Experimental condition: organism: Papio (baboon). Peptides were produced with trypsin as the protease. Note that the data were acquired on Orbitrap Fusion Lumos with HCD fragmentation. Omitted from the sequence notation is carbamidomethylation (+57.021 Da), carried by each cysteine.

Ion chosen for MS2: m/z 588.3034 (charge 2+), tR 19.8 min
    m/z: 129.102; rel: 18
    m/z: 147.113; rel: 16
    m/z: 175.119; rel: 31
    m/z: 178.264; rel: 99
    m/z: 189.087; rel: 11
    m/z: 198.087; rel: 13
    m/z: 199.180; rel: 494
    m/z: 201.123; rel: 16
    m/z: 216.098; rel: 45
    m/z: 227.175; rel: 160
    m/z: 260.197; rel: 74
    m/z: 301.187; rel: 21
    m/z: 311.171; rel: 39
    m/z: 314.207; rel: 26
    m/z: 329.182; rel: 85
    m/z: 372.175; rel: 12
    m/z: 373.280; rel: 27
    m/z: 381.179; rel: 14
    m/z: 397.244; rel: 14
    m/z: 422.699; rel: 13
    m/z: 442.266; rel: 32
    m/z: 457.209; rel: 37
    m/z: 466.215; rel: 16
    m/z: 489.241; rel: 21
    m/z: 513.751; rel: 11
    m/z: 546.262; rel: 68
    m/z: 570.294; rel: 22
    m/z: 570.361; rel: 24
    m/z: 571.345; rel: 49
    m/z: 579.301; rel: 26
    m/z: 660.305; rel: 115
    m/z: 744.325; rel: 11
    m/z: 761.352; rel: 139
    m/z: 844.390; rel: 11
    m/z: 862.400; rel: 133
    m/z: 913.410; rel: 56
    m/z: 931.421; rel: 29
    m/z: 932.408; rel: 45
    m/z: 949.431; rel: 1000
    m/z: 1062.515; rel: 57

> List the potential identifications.
IISTTNGGQER
How sure: 99%
Also possible: none close

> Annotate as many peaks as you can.
y1+: 175.119
ST internal: 189.087
TN-H2O internal: 198.087
a2+: 199.180
IS internal: 201.123
TN internal: 216.098
b2+: 227.175
b3+: 314.207
y7-H2O++: 372.175
y7++: 381.179
b4-H2O+: 397.244
y8-H2O++: 422.699
y9-H2O++: 466.215
y4+: 489.241
y5+: 546.262
precursor-H2O++: 579.301
y6+: 660.305
y7-NH3+: 744.325
y7+: 761.352
y8-H2O+: 844.390
y8+: 862.400
y9-H2O+: 931.421
y9-NH3+: 932.408
y9+: 949.431
y10+: 1062.515

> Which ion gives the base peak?
At m/z 949.431: y9+, corresponding to the last 9 residues (STTNGGQER), charge 1+.

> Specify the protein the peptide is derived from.
Amine oxidase (MAOB, A0A096P0S6, Papio anubis), residues 190 to 200.